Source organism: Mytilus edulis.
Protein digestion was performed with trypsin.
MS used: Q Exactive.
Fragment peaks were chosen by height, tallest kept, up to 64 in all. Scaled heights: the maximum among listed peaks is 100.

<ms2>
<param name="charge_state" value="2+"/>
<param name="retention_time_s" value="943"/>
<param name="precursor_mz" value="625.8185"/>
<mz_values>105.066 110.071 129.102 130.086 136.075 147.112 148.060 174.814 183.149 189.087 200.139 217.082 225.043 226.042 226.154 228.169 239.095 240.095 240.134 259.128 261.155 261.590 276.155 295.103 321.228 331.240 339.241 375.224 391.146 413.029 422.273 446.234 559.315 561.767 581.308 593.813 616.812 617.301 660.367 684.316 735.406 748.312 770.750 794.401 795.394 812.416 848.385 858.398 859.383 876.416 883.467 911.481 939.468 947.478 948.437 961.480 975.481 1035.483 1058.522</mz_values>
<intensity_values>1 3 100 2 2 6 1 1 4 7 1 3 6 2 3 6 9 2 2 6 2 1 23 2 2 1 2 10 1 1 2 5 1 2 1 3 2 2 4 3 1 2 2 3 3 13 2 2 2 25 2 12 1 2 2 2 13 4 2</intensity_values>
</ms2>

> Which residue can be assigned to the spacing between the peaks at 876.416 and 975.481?
A residue mass of 99.068, that of valine (V), matches the observed gap of 99.065.

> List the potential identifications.
KPLM(ox)STSDVKE (confident)

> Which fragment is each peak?
- 148.060: y1
- 226.154: b2
- 259.128: y2-17
- 276.155: y2
- 321.228: b3-18
- 339.241: b3
- 375.224: y3
- 391.146: int STSD
- 422.273: b4-64
- 561.767: y10(2+)
- 616.812: prec-18(2+)
- 617.301: prec-17(2+)
- 812.416: b8-64
- 858.398: b8-18
- 859.383: b8-17
- 876.416: b8
- 911.481: b9-64
- 961.480: y9-64
- 975.481: b9